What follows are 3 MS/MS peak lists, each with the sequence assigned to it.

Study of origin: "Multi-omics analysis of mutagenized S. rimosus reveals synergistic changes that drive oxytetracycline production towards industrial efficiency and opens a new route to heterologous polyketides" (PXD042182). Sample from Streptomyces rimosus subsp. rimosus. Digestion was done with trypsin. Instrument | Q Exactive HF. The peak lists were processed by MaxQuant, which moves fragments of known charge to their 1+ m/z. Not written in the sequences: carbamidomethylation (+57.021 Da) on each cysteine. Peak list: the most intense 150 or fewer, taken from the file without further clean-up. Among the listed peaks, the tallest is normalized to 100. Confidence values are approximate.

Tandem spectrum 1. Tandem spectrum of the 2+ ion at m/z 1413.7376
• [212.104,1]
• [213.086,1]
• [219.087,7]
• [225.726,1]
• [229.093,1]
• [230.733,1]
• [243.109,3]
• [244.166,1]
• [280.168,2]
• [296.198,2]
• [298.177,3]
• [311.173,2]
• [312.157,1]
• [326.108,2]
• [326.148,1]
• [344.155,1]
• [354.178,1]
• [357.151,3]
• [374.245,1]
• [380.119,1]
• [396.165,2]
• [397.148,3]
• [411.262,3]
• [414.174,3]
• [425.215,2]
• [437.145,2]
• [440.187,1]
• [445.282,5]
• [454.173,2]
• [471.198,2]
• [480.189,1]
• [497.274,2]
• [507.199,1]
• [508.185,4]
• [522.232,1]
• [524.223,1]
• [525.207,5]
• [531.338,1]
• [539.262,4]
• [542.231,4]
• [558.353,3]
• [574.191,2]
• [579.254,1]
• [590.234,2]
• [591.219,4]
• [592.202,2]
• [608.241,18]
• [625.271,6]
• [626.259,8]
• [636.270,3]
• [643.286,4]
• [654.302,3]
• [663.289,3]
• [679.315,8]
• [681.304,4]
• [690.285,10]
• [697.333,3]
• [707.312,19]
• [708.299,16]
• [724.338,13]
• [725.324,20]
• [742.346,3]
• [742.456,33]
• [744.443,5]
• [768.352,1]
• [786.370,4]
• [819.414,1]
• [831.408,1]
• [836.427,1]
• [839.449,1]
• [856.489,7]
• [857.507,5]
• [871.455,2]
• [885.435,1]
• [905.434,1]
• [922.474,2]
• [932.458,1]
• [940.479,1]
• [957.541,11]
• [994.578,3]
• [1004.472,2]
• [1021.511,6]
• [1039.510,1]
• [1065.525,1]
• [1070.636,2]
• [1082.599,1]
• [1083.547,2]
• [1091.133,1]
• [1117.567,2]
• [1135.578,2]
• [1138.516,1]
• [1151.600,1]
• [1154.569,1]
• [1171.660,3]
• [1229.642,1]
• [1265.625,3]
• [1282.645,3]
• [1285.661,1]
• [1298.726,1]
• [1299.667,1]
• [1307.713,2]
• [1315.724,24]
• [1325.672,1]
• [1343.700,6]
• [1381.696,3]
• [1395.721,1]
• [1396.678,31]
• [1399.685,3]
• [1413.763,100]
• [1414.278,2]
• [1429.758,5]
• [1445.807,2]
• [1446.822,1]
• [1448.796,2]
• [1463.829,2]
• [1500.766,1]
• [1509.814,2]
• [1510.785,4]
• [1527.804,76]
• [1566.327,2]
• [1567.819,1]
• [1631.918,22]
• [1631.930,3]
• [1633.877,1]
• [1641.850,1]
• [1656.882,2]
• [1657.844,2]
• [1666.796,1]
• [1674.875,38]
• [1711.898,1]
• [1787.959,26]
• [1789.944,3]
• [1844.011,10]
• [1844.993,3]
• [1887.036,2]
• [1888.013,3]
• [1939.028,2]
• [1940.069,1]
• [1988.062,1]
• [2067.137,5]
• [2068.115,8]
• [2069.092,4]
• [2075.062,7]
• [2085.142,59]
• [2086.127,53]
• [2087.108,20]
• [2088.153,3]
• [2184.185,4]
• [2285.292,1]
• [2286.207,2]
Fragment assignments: 212.104 -> int. NP; 213.086 -> int. PD; 229.093 -> int. NGG; 243.109 -> b3; 280.168 -> int. TVP-H2O; 298.177 -> int. TVP; 326.148 -> int. NQT-H2O; 344.155 -> int. NQT; 357.151 -> int. GGNQ; 374.245 -> y3; 396.165 -> b5-H2O; 397.148 -> b5-NH3; 411.262 -> int. PTVL; 414.174 -> b5; 445.282 -> y4; 497.274 -> int. PSLAQ; 524.223 -> b6-H2O; 525.207 -> b6-NH3; 542.231 -> b6; 558.353 -> y5; 625.271 -> b7-H2O; 626.259 -> b7-NH3; 643.286 -> b7; 724.338 -> b8-H2O; 725.324 -> b8-NH3; 742.346 -> b8; 742.456 -> y7; 839.449 -> y8-NH3; 856.489 -> y8; 957.541 -> y9; 1021.511 -> b11-H2O; 1039.510 -> b11; 1070.636 -> y10; 1135.578 -> b12-NH3; 1171.660 -> y11; 1282.645 -> b13-NH3; 1299.667 -> b13; 1315.724 -> y13; 1509.814 -> y15-H2O; 1510.785 -> y15-NH3; 1527.804 -> y15; 1656.882 -> y16-H2O; 1657.844 -> y16-NH3; 1674.875 -> y16; 1787.959 -> y17; 1887.036 -> y18; 1988.062 -> y19; 2067.137 -> y20-H2O; 2068.115 -> y20-NH3; 2085.142 -> y20; 2184.185 -> y21
Peptide candidates:
- ANGGNQTVPTVLFPDGSTLTNPSLAQVK | 0.99
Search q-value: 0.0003
Organism: Streptomyces rimosus

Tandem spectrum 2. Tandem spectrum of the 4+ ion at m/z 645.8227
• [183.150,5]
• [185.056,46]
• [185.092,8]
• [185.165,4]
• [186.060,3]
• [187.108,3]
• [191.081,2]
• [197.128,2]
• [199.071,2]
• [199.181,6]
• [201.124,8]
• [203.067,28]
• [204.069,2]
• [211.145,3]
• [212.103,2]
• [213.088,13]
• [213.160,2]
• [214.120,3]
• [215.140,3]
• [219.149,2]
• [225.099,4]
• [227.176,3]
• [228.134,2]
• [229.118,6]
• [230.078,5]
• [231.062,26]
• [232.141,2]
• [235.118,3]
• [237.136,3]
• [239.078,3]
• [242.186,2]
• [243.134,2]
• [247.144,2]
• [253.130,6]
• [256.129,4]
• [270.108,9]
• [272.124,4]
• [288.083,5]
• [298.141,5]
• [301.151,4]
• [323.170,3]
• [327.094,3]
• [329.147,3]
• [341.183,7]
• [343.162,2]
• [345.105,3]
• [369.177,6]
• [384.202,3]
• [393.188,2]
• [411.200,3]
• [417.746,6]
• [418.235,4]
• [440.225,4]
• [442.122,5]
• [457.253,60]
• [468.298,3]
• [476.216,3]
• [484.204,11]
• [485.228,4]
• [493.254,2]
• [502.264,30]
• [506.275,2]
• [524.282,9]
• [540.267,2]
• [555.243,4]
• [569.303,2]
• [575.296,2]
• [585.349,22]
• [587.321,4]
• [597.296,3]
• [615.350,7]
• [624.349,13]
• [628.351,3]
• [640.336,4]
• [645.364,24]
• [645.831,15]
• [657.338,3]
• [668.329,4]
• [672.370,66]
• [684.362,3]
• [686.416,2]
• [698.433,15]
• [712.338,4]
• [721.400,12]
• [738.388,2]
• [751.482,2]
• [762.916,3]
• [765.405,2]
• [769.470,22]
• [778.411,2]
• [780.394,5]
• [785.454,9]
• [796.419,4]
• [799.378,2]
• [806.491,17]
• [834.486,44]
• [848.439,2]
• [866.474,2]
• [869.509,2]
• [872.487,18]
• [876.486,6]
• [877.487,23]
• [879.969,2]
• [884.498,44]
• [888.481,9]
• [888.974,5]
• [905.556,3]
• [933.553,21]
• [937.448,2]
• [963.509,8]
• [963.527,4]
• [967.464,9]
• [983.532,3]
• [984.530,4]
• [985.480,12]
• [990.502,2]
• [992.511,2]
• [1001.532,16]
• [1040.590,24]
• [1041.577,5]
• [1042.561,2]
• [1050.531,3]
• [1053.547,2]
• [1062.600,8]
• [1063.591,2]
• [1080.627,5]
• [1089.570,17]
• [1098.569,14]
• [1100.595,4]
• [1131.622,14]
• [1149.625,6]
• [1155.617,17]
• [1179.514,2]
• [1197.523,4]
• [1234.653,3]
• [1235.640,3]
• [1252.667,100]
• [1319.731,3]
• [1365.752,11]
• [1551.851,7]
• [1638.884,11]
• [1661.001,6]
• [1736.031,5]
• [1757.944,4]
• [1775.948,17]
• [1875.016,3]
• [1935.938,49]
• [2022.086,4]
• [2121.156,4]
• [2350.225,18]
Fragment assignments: 183.150 -> int. LP-CO; 185.092 -> int. PD-CO; 185.165 -> int. VL-CO; 187.108 -> int. SV; 203.067 -> a2; 204.069 -> a2 isotope; 211.145 -> int. LP; 213.088 -> int. PD; 213.160 -> int. VL; 219.149 -> int. VF-CO; 225.099 -> int. HS; 230.078 -> int. DGG; 231.062 -> b2; 237.136 -> int. VH; 242.186 -> int. LK; 247.144 -> int. VF; 270.108 -> int. PDG; 272.124 -> int. GDV; 288.083 -> b3; 327.094 -> b4-H2O; 329.147 -> int. GGDV; 343.162 -> int. GVDA; 345.105 -> b4; 369.177 -> int. PDGV; 384.202 -> int. FVH; 411.200 -> int. VHSS; 440.225 -> y4-NH3; 442.122 -> b5-H2O; 457.253 -> y4; 484.204 -> int. PDGVD; 555.243 -> int. PDGVDA; 569.303 -> y11-H2O++; 585.349 -> y5; 698.433 -> y6; 769.470 -> y7; 879.969 -> y17-NH3++; 884.498 -> y8; 888.481 -> y17++; 1040.590 -> y10; 1155.617 -> y11; 1197.523 -> b12-H2O; 1234.653 -> y12-H2O; 1235.640 -> y12-NH3; 1252.667 -> y12; 1365.752 -> y13; 1551.851 -> y15; 1638.884 -> y16; 1757.944 -> y17-H2O; 1775.948 -> y17; 1875.016 -> y18; 2022.086 -> y19; 2121.156 -> y20; 2350.225 -> y23
Peptide candidates:
- DDGGDVFVHSSVLPDGVDALKPGQR | 0.99
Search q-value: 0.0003
Organism: Streptomyces rimosus

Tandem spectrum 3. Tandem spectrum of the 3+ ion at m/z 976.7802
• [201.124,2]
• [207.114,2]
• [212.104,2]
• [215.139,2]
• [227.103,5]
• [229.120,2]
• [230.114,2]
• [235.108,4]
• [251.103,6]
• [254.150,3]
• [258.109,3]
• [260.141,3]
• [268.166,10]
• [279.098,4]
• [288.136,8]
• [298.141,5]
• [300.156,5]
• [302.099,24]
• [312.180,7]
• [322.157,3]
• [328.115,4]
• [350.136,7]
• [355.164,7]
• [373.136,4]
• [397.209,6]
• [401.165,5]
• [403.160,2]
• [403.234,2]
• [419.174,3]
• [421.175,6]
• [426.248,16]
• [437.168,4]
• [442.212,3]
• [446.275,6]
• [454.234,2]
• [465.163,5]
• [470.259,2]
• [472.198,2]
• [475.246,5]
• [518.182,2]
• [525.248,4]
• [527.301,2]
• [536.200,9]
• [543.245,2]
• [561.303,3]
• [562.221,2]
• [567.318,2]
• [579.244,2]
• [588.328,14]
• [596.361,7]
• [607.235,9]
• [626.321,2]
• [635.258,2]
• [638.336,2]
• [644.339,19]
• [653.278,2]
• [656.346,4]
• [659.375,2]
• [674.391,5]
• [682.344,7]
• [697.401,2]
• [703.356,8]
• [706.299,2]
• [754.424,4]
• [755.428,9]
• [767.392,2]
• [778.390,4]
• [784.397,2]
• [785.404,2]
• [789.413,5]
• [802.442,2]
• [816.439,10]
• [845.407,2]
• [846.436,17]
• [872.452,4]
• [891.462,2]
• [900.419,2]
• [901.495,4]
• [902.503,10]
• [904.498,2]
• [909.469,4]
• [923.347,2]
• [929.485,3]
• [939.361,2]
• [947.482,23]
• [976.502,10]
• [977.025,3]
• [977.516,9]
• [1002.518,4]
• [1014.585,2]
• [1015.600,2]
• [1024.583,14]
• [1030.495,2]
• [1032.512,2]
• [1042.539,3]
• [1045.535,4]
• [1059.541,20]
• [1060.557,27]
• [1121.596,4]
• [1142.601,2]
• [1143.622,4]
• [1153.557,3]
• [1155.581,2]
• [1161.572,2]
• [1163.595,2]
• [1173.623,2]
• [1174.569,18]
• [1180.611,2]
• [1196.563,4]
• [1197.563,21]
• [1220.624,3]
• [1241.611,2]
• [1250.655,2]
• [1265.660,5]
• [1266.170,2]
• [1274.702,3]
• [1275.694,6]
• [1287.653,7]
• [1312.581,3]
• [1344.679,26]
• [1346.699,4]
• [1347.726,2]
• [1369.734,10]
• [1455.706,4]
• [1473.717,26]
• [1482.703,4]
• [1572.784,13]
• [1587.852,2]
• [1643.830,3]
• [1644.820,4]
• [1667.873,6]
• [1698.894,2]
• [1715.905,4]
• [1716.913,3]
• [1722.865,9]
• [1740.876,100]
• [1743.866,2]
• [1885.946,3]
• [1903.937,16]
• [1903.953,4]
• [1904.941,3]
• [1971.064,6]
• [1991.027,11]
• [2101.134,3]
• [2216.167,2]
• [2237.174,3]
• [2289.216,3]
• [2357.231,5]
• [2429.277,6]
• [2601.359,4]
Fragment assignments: 201.124 -> int. VE-CO; 207.114 -> int. YA-CO; 229.120 -> int. VE; 235.108 -> int. YA; 251.103 -> int. DY-CO; 260.141 -> int. TW-CO; 268.166 -> int. PAV; 279.098 -> int. DY; 288.136 -> int. TW; 300.156 -> int. AVE; 302.099 -> b3; 312.180 -> y2; 350.136 -> int. ADY; 397.209 -> int. PAVE; 401.165 -> int. MTW-H2O; 419.174 -> int. MTW; 421.175 -> int. ADYA; 437.168 -> a4; 454.234 -> int. PAVEG; 465.163 -> b4; 475.246 -> y3; 536.200 -> b5; 567.318 -> int. PAVEGL; 579.244 -> a6; 588.328 -> y4; 607.235 -> b6; 703.356 -> y5; 778.390 -> y13-NH3++; 816.439 -> y6; 1002.518 -> y7; 1059.541 -> y8; 1174.569 -> y9; 1287.653 -> y10; 1344.679 -> y11; 1455.706 -> y12-H2O; 1473.717 -> y12; 1572.784 -> y13; 1643.830 -> y14; 1644.820 -> y14 isotope; 1722.865 -> y15-H2O; 1740.876 -> y15; 1885.946 -> y16-H2O; 1903.937 -> y16; 1904.941 -> y16 isotope
Peptide candidates:
- DADYAAMTWYPAVEGLDGWLDLYHR | 0.99
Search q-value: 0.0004
Organism: Streptomyces rimosus